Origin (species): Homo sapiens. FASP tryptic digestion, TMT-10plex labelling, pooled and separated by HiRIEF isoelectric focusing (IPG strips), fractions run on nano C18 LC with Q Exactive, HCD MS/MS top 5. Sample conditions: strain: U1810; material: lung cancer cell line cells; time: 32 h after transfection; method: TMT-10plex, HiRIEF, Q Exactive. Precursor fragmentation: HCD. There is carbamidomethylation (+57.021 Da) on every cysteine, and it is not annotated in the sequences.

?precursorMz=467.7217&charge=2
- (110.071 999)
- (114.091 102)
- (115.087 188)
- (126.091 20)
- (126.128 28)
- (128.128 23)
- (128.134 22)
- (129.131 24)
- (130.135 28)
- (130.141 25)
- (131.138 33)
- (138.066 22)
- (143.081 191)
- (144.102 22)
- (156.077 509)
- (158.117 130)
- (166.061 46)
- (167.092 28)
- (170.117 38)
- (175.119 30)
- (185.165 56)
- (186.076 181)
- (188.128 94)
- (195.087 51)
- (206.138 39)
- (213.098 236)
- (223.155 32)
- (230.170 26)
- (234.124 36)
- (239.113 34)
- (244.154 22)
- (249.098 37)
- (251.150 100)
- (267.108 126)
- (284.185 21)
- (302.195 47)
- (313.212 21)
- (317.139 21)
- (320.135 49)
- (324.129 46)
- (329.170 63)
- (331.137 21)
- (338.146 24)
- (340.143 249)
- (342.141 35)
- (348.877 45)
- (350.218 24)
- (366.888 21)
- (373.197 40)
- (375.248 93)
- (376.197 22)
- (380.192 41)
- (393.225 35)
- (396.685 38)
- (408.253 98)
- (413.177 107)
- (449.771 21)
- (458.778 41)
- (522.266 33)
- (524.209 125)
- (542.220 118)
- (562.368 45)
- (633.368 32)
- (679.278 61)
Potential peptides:
#1 (carb)-VLHEAEGH, probability 99%
Modifications: carbamylation on the N-terminus
Chemical formula: C39H59N13O14
Precursor error: -1.7 ppm
Matched intensity: 67%
Backbone bonds with an ion: 7 of 7
Protein match: Small nuclear ribonucleoprotein Sm D3 (SNRPD3, P62318)
Residues: 9-16
Organism: Homo sapiens
Precursor neutral mass: 933.429 Da
Order not shown by the fragments: none
Identified fragments: 110.071 [immonium H]; 115.087 [a1]; 138.066 [y1-18]; 143.081 [b1]; 156.077 [y1]; 195.087 [y2-18]; 213.098 [y2]; 223.155 [internal LH-28]; 239.113 [internal HE-28]; 249.098 [internal HE-18]; 251.150 [internal LH]; 267.108 [internal HE]; 320.135 [internal HEA-18]; 324.129 [y3-18]; 331.137 [y6-18^2+]; 338.146 [internal HEA]; 340.143 [y6^2+]; 342.141 [y3]; 380.192 [internal LHE]; 393.225 [b3]; 396.685 [y7^2+]; 413.177 [y4]; 522.266 [b4]; 524.209 [y5-18]; 542.220 [y5]; 679.278 [y6]